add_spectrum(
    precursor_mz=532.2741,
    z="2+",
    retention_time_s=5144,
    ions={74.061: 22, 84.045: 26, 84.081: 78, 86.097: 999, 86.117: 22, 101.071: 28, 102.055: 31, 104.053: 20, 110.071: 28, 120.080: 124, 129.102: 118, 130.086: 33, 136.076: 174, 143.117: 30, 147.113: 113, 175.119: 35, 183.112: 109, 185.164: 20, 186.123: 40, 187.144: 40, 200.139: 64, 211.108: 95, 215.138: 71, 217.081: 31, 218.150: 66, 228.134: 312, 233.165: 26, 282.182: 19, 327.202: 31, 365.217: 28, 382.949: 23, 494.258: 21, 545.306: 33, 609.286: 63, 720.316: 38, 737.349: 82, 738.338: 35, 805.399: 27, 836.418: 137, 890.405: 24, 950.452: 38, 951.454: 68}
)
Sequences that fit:
- LNVQDEFAK, probability 99%
Mods: none; Formula: C47H74N12O16; Calculated mass: 1062.5346 Da; Matched intensity: 74%; Cleavages seen: 8 of 8; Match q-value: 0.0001; Protein match: V-type h-ATPase subunit (THAPSDRAFT_29117, B8C6R8); Residues: 37-45; Neutral mass: 1062.534 Da
Ions assigned:
86.10,immonium L/I
228.13,b2
836.42,y7
120.08,immonium F
129.10,y1-H2O
147.11,y1
211.11,b2-NH3
737.35,y6
84.08,immonium K-NH3
218.15,y2
200.14,a2
609.29,y5
950.45,y8
720.32,y6-NH3
130.09,y1-NH3
102.06,immonium E
327.20,b3
365.22,y3
101.07,immonium Q
84.05,immonium E-H2O
494.26,y4

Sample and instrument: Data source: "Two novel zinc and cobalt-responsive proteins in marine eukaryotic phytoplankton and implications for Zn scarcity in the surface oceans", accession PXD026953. Conditions of this sample: organism: Thalassiosira pseudonana; strain: CCMP1335; material: whole cells; treatment: zinc added (no cobalt); time: log phase; medium: EDTA-buffered trace metal seawater medium. Proteolytic enzyme: trypsin. Instrument | Q Exactive.